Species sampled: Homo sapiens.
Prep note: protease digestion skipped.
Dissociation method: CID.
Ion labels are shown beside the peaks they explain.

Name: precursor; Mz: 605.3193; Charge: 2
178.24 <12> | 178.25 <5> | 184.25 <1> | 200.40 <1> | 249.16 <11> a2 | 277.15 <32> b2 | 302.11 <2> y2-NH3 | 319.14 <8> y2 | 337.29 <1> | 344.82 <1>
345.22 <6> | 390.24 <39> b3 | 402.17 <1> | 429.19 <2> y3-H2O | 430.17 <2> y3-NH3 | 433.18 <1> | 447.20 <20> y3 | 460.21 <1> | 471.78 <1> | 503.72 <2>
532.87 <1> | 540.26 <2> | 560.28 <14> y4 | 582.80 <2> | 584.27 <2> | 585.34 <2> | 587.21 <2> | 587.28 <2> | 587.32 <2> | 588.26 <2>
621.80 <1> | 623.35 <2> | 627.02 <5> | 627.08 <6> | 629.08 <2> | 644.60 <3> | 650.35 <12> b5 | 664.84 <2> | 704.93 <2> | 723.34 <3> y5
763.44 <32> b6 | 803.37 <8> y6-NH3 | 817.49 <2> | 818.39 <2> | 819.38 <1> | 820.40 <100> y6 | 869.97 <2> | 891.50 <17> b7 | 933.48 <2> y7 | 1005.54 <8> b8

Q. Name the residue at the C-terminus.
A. Tryptophan (W)

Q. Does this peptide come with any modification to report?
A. Negative.

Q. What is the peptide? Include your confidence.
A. IYLPYLQNW (high, 99%)